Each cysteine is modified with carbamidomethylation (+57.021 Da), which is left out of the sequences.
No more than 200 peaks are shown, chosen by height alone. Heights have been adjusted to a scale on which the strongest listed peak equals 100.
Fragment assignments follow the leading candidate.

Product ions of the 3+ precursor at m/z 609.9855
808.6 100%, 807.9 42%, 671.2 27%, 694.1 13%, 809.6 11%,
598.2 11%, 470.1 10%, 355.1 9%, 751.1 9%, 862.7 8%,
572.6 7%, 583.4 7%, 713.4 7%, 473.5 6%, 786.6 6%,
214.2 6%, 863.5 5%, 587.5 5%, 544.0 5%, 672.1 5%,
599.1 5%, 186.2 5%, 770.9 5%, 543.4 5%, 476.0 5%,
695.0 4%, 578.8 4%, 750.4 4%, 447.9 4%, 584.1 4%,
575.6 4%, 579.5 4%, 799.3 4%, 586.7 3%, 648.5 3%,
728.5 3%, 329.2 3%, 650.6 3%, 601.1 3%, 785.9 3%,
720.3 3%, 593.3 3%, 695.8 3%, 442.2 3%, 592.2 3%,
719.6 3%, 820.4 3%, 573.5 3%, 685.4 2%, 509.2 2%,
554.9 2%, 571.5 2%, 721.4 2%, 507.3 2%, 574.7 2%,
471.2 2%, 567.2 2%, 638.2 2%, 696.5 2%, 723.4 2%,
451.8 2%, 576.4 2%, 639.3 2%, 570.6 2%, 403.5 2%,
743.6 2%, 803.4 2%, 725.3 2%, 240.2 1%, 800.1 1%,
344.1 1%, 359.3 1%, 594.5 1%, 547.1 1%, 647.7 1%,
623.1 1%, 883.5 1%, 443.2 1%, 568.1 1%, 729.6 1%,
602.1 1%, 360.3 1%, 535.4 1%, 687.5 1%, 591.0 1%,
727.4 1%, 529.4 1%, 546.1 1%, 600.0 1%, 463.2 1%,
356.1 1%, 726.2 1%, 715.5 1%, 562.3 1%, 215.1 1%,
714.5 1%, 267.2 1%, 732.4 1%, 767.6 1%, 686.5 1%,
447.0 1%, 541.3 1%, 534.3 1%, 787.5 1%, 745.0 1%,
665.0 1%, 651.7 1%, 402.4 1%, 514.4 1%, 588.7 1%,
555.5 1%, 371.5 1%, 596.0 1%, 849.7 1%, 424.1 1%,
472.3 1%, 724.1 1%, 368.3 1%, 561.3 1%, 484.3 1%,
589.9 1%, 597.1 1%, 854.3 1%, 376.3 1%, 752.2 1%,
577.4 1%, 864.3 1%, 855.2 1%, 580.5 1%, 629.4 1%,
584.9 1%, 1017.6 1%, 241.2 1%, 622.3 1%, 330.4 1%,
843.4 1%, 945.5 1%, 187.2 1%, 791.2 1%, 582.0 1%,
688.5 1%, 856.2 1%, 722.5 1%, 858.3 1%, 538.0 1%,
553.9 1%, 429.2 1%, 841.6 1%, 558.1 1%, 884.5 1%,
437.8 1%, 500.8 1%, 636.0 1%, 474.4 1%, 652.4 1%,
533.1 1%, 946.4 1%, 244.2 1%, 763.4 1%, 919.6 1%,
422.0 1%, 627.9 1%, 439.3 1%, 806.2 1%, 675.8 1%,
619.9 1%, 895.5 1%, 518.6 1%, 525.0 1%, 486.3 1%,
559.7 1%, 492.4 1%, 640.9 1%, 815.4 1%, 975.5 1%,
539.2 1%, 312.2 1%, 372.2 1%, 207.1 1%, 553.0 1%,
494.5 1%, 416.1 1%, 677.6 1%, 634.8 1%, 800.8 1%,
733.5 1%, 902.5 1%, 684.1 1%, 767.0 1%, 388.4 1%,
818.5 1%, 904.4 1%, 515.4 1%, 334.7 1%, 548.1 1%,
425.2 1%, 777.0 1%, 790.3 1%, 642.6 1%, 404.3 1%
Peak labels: 720.3 is y5, 694.1 is y11++, 750.4 is y12++ +L, 807.9 is y13++ +D, 214.2 is b2 +NV, 329.2 is b3 +D, 685.4 is b6 +LSR, 554.9 is b10++, 713.4 is b12++ +WM, 186.2 is a2, 686.5 is b6 iso1
Peptide: NVDLSRPTPQWMVER - 0.99
Modified residues: none; Bond coverage: 6 of 14; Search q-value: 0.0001; Measured neutral mass: 1826.935 Da

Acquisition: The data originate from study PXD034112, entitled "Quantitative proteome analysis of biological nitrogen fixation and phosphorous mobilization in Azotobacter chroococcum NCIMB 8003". Label-free quantitative proteomics of the free-living diazotroph Azotobacter chroococcum grown under nitrogen-fixing (diazotrophic) and/or phosphorus-mobilizing conditions. Cells were sampled at matched growth and consumption rates to compare proteome changes between conditions. The dataset was later reanalysed to test how statistical methods affect functional enrichment. Recorded for this sample: organism: Azotobacter chroococcum; strain: NCIMB 8003; material: cells. The protease here was trypsin. How were the spectra acquired? On Orbitrap Fusion, using CID. Expect fragment mass errors of up to 0.5 m/z.